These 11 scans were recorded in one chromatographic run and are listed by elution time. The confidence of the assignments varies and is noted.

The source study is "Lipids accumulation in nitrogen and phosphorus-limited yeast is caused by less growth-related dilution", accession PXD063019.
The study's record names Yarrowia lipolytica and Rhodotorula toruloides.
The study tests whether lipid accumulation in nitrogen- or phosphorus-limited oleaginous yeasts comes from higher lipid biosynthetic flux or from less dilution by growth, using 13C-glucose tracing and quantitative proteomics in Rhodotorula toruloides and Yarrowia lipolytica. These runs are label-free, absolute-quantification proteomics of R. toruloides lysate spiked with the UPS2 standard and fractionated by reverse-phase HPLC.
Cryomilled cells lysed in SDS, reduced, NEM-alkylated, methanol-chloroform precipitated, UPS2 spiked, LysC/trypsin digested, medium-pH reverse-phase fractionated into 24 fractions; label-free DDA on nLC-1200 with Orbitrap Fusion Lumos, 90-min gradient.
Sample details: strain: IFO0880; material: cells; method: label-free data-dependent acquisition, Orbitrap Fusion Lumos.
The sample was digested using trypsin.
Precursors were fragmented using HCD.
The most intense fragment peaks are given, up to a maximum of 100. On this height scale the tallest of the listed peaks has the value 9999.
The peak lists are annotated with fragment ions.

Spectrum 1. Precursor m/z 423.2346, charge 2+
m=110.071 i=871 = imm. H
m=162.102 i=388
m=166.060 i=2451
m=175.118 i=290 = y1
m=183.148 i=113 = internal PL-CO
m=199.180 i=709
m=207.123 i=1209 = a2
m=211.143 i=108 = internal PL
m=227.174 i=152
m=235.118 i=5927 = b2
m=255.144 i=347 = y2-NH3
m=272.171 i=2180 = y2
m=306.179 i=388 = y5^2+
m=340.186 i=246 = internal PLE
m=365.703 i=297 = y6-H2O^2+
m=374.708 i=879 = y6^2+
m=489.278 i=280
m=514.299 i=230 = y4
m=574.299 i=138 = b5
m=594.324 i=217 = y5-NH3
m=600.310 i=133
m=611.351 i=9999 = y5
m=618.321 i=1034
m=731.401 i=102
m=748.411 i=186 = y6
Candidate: PHPLEPR
Posterior probability: 98%
Calculated mass: 844.4555 Da
Mass error: -1.1 ppm
Matched intensity: 82%
Cleavages seen: 5 of 6
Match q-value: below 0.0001
Residues the ladder does not order: L4-E5

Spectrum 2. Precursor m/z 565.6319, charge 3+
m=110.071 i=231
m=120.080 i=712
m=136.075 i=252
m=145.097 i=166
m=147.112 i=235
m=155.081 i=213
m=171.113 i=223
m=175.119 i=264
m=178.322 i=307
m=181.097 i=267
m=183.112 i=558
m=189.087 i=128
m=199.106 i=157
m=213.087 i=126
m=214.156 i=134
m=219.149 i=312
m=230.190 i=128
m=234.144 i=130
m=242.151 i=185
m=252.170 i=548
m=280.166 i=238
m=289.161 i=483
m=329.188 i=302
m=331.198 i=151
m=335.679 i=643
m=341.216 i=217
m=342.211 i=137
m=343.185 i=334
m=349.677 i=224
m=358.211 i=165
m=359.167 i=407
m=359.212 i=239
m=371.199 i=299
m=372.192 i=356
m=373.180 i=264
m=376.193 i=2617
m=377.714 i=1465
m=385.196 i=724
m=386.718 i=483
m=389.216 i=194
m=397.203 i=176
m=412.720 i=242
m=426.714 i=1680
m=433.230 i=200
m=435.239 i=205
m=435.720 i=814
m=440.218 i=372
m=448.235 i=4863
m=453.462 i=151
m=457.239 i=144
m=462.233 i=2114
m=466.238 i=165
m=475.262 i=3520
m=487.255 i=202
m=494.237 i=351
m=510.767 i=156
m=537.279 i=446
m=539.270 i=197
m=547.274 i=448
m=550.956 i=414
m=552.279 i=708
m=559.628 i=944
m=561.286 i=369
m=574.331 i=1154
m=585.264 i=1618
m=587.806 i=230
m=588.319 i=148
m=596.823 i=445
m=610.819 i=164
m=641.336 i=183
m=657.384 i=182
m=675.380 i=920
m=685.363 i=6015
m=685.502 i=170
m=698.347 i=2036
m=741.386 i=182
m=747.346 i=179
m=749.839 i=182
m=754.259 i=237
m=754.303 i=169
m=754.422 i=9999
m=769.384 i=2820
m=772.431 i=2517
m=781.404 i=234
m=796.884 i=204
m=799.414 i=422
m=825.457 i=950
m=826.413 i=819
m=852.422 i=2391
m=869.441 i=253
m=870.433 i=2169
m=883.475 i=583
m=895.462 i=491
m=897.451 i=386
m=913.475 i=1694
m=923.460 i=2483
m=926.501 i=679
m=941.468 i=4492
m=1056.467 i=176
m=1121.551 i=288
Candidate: no peptide assigned

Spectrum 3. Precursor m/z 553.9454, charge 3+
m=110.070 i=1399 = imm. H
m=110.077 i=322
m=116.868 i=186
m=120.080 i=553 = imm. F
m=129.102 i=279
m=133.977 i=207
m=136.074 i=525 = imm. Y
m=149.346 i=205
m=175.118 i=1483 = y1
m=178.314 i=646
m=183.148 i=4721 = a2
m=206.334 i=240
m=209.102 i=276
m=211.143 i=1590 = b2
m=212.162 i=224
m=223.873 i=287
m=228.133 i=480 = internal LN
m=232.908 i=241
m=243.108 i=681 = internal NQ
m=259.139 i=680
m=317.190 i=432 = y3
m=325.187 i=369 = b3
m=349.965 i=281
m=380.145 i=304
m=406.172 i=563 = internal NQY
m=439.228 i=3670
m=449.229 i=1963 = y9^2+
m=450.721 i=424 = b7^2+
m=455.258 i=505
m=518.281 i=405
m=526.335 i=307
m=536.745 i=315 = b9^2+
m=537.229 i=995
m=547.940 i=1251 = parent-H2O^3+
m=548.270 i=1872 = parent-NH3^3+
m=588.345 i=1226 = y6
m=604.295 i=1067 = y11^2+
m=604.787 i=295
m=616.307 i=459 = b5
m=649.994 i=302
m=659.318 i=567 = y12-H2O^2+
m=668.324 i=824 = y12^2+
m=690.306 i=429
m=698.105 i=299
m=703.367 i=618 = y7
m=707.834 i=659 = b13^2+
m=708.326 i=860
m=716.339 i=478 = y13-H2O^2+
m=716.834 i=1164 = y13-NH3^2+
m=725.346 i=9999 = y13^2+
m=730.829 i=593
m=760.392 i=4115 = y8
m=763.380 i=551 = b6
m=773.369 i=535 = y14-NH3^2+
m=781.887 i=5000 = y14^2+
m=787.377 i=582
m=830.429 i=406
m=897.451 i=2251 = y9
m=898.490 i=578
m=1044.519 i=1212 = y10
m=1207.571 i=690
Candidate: PLNQYFHGDGTLAAR
Posterior probability: 99%
Calculated mass: 1658.8165 Da
Mass error: -1.3 ppm
Matched intensity: 76%
Cleavages seen: 12 of 14
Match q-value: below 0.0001
Residues the ladder does not order: G10-L12

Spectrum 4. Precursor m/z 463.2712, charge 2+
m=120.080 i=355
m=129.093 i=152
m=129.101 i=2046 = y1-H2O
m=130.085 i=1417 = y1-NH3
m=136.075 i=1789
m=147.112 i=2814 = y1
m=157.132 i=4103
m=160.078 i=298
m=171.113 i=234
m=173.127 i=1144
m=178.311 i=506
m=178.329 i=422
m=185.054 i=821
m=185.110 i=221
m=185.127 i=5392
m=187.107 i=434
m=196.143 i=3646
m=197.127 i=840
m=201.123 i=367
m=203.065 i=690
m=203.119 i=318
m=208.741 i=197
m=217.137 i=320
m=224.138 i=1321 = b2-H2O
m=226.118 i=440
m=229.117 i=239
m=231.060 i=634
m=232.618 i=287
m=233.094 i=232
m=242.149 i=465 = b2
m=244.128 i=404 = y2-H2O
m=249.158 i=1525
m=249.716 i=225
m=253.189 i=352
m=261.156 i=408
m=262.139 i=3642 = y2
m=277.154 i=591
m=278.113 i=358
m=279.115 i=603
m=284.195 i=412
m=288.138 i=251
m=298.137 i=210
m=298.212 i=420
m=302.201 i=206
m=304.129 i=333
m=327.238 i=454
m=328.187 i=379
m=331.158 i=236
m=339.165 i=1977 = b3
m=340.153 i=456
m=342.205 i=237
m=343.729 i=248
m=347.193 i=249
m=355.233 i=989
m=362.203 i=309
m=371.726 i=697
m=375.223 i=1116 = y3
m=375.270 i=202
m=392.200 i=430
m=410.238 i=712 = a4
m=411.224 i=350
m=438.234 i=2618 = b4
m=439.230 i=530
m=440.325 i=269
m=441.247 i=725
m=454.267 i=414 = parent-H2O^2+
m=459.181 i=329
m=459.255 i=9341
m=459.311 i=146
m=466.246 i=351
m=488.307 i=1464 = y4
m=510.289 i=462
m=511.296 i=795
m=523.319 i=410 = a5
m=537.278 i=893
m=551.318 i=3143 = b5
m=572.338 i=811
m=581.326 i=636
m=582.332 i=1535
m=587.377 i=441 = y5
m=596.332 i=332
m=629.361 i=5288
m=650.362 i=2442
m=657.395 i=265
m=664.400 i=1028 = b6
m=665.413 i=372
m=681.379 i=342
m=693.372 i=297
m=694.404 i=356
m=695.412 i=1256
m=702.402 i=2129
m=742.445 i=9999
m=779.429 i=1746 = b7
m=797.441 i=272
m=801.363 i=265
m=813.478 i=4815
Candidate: QID(-h2o)VLLDK
Posterior probability: 60%

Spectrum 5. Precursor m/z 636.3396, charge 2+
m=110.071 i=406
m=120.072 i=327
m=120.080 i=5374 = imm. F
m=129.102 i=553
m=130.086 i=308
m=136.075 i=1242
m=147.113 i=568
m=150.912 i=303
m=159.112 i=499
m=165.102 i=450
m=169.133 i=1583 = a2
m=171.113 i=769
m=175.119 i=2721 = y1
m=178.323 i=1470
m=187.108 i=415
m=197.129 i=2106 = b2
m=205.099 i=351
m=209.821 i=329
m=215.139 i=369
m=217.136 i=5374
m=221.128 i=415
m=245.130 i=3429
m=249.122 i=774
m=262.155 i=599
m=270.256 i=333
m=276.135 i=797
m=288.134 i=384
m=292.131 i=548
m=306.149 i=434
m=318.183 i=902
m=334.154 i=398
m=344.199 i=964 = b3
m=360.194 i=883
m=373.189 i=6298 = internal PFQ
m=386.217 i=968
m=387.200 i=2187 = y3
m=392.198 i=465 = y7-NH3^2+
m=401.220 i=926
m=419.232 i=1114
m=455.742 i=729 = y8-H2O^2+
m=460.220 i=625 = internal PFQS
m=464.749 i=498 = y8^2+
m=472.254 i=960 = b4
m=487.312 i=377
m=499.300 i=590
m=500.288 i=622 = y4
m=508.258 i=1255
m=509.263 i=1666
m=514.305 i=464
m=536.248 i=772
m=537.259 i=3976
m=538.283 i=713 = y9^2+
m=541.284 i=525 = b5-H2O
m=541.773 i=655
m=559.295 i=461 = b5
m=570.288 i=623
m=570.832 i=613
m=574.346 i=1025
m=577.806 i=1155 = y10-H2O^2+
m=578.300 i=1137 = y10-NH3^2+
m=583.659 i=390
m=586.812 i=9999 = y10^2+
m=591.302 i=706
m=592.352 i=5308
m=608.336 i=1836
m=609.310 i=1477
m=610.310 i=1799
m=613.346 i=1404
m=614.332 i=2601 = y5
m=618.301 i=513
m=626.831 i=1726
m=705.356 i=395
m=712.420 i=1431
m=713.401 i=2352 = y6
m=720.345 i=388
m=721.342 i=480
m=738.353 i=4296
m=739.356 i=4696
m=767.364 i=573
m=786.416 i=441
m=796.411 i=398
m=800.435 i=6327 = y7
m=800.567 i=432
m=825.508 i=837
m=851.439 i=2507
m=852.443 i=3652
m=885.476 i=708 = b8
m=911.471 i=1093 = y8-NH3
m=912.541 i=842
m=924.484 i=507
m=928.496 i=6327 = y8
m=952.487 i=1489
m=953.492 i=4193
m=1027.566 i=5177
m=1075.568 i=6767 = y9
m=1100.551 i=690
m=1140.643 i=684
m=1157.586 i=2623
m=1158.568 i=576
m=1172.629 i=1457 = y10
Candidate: VPFQSVNLPDR
Posterior probability: 99%
Calculated mass: 1270.6670 Da
Mass error: -1.8 ppm
Matched intensity: 42%
Cleavages seen: 9 of 10
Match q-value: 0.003
Residues the ladder does not order: P9-D10

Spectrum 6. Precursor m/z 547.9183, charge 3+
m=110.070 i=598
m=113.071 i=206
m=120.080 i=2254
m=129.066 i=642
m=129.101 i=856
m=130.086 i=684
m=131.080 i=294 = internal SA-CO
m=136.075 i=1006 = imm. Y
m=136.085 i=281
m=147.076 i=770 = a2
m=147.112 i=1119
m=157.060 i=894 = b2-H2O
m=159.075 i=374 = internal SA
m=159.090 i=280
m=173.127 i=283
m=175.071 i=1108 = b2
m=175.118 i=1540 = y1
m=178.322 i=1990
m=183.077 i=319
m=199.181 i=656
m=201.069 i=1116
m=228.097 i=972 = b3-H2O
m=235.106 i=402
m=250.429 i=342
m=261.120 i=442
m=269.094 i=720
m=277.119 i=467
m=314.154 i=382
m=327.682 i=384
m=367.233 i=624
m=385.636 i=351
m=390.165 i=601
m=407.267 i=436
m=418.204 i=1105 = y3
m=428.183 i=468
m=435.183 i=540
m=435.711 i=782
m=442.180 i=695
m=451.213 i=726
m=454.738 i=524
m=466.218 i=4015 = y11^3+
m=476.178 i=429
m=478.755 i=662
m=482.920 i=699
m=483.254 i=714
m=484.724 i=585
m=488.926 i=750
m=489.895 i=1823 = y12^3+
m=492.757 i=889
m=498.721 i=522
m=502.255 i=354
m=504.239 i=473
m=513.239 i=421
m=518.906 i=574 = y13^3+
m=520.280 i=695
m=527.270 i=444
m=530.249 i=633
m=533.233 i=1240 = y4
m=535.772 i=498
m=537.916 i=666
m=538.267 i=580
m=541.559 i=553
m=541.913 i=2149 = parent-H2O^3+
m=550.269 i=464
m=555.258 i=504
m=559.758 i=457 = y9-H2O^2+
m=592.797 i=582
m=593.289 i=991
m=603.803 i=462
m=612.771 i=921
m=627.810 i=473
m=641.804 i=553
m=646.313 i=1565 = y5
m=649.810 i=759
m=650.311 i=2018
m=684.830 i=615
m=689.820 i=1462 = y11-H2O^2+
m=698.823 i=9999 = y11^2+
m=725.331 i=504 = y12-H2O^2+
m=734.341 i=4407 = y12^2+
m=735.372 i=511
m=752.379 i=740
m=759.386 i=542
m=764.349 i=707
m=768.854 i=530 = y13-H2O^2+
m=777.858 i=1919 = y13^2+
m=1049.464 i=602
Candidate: SSAPYEPLLLDNER plus a calcium ion in place of two protons (+37.947 Da), site not determined
Posterior probability: 90%

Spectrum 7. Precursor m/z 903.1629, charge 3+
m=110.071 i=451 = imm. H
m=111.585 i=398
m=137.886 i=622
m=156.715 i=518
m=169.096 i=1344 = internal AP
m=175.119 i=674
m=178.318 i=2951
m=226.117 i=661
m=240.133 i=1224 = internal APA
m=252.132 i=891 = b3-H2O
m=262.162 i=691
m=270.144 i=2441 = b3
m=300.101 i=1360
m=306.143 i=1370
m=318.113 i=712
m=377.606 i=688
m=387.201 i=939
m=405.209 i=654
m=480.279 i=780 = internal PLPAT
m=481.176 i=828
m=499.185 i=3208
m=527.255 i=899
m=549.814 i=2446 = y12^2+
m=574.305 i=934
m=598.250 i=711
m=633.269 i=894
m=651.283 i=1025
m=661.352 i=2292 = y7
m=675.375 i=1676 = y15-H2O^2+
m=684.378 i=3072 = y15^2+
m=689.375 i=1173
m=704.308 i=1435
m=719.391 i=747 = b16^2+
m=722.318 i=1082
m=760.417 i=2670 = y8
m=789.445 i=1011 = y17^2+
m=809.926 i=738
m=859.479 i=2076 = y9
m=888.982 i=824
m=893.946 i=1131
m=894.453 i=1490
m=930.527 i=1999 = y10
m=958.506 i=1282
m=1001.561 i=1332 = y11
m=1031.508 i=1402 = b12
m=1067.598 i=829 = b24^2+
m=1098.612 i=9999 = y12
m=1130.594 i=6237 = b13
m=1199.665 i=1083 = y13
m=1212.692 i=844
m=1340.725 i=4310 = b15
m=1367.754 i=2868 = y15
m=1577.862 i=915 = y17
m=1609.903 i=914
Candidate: TAPTAPAAHAAAVPLPATPAAVVSPAASTK
Posterior probability: 90%
Calculated mass: 2706.4705 Da
Mass error: -1.3 ppm
Matched intensity: 63%
Cleavages seen: 13 of 29
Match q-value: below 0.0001
Organism: Rhodotorula toruloides
Residues the ladder does not order: T1-P3, T4-A12, P14-L15, P25-K30

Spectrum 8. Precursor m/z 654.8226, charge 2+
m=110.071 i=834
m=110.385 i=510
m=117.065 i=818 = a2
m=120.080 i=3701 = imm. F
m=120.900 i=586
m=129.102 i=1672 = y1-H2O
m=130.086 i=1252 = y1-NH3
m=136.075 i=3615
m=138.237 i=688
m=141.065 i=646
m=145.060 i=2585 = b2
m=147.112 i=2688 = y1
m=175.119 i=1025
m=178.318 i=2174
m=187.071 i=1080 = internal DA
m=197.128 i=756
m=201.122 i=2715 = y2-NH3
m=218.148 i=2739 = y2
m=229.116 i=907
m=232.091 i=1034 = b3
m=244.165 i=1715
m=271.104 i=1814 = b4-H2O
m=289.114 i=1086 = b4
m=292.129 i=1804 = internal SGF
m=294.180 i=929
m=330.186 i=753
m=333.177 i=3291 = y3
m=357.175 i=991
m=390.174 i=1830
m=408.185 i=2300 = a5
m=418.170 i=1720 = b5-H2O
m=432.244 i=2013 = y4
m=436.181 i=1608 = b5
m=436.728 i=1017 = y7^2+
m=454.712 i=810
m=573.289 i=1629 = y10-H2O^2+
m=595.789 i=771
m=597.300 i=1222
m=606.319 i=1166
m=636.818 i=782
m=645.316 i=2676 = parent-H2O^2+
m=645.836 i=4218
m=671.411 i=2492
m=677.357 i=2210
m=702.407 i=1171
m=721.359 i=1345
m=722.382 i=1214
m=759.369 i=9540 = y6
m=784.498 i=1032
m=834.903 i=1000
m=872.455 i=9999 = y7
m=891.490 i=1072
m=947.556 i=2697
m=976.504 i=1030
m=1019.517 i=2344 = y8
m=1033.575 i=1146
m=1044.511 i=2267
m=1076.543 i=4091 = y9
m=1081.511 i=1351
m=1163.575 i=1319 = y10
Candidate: SGSGFLC(nem)VVDAK at M+1
Posterior probability: 99%
Calculated mass: 1306.6227 Da
Matched intensity: 59%
Cleavages seen: 9 of 11
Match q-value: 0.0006
Residues the ladder does not order: S1-G2, C7-V8

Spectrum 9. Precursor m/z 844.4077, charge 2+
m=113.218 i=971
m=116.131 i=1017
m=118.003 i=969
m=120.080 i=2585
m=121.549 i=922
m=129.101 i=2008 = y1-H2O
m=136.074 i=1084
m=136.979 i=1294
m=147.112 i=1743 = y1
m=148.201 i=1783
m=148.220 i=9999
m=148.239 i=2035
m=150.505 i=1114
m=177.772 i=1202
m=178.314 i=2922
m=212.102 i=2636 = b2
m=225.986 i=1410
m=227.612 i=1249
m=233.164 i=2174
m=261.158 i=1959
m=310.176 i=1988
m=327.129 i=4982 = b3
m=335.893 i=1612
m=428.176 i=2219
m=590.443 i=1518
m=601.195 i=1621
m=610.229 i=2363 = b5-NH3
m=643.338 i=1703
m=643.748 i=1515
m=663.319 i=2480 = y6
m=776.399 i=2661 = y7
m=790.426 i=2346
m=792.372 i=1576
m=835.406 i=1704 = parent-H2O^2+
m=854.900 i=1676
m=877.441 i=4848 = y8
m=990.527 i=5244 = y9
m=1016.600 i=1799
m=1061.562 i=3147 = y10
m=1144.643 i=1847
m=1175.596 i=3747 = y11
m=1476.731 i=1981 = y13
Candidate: PNDWNALTLMNEAAK
Posterior probability: 99%
Calculated mass: 1686.8036 Da
Mass error: -1.6 ppm
Matched intensity: 41%
Cleavages seen: 9 of 14
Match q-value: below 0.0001
Residues the ladder does not order: P1-N2, M10-A14

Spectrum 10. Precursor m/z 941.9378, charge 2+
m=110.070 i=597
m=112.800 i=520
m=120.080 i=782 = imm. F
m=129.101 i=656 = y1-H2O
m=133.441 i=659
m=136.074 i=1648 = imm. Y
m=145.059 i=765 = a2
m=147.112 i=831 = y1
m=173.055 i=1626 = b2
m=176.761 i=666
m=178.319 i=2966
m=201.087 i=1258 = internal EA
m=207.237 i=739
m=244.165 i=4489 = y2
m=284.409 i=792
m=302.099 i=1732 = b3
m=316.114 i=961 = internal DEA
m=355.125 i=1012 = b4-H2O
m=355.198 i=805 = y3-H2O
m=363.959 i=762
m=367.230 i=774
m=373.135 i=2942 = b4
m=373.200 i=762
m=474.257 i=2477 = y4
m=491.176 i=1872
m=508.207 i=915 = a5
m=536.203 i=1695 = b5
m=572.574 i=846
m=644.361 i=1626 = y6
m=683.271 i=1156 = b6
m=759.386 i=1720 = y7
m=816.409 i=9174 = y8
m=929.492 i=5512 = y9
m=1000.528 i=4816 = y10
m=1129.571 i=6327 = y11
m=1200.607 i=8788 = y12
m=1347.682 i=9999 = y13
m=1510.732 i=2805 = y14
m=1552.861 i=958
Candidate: GDEAYFAEALGDAVTQ(deam)PK
Posterior probability: 99%
Calculated mass: 1881.8632 Da
Mass error: -1.2 ppm
Matched intensity: 86%
Cleavages seen: 14 of 17
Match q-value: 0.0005
Residues the ladder does not order: G1-D2, A13-V14, T15-Q16

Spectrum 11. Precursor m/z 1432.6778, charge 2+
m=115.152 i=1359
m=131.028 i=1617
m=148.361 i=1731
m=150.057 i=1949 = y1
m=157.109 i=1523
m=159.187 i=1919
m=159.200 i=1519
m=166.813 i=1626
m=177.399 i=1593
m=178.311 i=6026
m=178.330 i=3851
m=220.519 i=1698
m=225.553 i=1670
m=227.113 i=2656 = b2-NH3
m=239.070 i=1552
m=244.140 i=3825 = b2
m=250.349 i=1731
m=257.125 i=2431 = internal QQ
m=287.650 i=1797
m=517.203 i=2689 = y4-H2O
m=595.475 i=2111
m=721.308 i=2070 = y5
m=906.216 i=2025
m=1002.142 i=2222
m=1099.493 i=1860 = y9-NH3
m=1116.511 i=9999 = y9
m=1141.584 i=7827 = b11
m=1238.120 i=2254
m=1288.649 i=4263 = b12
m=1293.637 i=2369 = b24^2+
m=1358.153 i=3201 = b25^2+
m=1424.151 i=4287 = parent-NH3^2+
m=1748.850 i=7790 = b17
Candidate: SRPPLTTSVSDFGTSTNPALNWQQEM
Posterior probability: 90%
Calculated mass: 2863.3447 Da
Mass error: -1.3 ppm
Matched intensity: 59%
Cleavages seen: 7 of 25
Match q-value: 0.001
Organism: Rhodotorula toruloides
Residues the ladder does not order: S1-R2, P3-D11, G13-N17, P18-N21, W22-Q24